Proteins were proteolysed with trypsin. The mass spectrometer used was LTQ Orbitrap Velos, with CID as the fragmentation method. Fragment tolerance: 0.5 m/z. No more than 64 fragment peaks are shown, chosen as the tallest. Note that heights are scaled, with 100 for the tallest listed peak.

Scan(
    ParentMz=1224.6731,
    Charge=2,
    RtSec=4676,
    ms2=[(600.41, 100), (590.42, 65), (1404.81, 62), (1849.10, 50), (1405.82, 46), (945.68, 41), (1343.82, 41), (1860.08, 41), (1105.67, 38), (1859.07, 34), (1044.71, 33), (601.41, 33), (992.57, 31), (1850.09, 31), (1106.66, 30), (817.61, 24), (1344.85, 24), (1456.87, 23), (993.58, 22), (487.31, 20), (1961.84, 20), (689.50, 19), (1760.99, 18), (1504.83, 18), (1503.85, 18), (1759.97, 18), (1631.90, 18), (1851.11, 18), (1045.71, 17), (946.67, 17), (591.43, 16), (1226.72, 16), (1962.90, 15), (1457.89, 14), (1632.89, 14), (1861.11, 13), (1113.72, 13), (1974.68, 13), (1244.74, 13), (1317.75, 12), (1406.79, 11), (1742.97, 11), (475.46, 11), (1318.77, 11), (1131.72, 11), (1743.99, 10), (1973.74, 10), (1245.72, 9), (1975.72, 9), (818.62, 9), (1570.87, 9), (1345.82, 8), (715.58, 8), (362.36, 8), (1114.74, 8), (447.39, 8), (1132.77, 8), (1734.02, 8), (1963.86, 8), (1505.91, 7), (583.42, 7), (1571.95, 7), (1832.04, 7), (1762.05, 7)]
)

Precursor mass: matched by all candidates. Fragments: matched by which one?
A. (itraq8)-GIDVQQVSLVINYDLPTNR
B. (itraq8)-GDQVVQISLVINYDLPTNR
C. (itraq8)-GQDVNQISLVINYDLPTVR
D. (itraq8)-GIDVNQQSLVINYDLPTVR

A, namely (itraq8)-GIDVQQVSLVINYDLPTNR. Matched b and y fragment ions: 27 for A, 17 for B, 3 for C and 7 for D.

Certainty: almost certain
Fragment assignments: {"362.36": "b1", "447.39": "a2", "475.46": "b2", "487.31": "y4", "583.42": "y5-NH3", "590.42": "b3", "591.43": "b3 isotope", "600.41": "y5", "601.41": "y5 isotope", "689.50": "b4", "715.58": "y6", "817.61": "b5", "818.62": "b5 isotope", "945.68": "b6", "946.67": "b6 isotope", "992.57": "y8", "993.58": "y8 isotope", "1044.71": "b7", "1045.71": "b7 isotope", "1105.67": "y9", "1106.66": "y9 isotope", "1113.72": "b8-H2O", "1131.72": "b8", "1132.77": "b8 isotope", "1226.72": "b9-H2O", "1244.74": "b9", "1245.72": "b9 isotope", "1317.75": "y11", "1318.77": "y11 isotope", "1343.82": "b10", "1344.85": "b10 isotope", "1404.81": "y12", "1405.82": "y12 isotope", "1456.87": "b11", "1457.89": "b11 isotope", "1503.85": "y13", "1504.83": "y13 isotope", "1570.87": "b12", "1571.95": "b12 isotope", "1631.90": "y14", "1632.89": "y14 isotope", "1734.02": "b13", "1742.97": "y15-NH3", "1743.99": "y15-NH3 isotope", "1759.97": "y15", "1760.99": "y15 isotope", "1832.04": "b14-NH3", "1849.10": "b14", "1850.09": "b14 isotope", "1859.07": "y16", "1860.08": "y16 isotope"}